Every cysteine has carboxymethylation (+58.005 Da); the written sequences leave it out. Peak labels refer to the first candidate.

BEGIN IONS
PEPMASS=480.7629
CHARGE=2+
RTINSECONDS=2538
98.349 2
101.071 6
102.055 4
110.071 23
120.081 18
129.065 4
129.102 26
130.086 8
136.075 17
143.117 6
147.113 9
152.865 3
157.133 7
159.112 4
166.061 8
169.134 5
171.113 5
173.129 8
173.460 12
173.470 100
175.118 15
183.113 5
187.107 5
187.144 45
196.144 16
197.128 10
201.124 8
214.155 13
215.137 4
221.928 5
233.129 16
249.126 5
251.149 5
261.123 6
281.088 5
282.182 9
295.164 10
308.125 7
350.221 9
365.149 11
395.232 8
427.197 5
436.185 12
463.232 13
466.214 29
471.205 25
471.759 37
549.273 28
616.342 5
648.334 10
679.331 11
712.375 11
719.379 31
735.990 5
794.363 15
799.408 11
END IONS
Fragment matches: 147.113 [y1 +K], 308.125 [y2 +C], 365.149 [y3 +G], 436.185 [y4 +A], 549.273 [y5 +L], 648.334 [y6 +V], 719.379 [y7 +A], 129.102 [y1-H2O], 130.086 [y1-NH3], 395.232 [b4-NH3], 101.071 [a1], 214.155 [a2], 471.759 [p-H2O^2]
Candidate sequences:
* QIAVLAGCK (very high, 99%)
Modified residues: only the fixed ones
Formula: C41H73N11O13S
Calculated mass: 959.5110 Da
Matched intensity: 28%
Backbone bonds with an ion: 7 of 8
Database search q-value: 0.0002
Residues the ladder does not order: Q1-I2

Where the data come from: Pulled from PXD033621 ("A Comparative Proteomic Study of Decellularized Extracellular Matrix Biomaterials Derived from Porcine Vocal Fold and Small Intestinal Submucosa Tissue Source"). Sample species: Sus scrofa. Proteins were proteolysed with trypsin. The instrument in this experiment was Orbitrap Fusion.